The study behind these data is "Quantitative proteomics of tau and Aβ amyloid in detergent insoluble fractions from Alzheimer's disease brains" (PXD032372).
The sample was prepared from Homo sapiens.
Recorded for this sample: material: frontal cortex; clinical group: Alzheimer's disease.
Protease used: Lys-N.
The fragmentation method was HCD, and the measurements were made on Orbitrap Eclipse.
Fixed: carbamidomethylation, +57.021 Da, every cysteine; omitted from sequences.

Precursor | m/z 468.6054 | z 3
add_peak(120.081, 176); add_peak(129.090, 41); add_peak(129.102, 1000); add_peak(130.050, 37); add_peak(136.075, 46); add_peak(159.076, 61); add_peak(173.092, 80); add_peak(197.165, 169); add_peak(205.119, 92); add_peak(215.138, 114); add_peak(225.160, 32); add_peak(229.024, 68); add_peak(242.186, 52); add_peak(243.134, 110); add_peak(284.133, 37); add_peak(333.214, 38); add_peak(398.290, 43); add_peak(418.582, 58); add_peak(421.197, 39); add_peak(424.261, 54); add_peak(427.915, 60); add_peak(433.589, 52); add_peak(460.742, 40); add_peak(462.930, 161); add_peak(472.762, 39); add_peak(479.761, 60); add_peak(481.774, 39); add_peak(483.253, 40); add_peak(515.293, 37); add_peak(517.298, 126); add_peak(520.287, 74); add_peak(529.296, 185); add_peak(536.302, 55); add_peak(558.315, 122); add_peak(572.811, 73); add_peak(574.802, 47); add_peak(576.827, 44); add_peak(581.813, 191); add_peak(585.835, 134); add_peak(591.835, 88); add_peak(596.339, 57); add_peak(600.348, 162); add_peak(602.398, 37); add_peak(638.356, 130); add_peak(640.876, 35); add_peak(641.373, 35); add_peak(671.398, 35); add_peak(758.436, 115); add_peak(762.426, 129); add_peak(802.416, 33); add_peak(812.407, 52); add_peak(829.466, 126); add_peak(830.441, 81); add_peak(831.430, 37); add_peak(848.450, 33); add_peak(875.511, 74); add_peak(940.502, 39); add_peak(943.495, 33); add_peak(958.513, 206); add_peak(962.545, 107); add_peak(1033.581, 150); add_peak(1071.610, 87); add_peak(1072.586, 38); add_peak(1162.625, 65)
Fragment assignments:
159.076	AS internal
205.119	y2
215.138	y4-NH3++
225.160	b2-NH3
242.186	b2
243.134	IE internal
333.214	y3
398.290	RIK internal
424.261	b4-H2O
462.930	p-NH3+++
479.761	b8++
481.774	y8++
517.298	y9++
529.296	b5
536.302	b9++
558.315	CRIK internal
572.811	y10-H2O++
581.813	y10++
591.835	b10-NH3++
600.348	b10++
602.398	y5
638.356	y11++
640.876	b11-H2O++
641.373	b11-NH3++
762.426	y6
802.416	b7
875.511	y7
940.502	b8-H2O
958.513	b8
962.545	y8
1033.581	y9
1071.610	b9
1162.625	y10
Ranking:
1. KIEASLCRIKVS (99%)
Molecular formula: C60H110N18O18S
Share of listed intensity explained: 51%
Backbone bonds with an ion: 10 of 11
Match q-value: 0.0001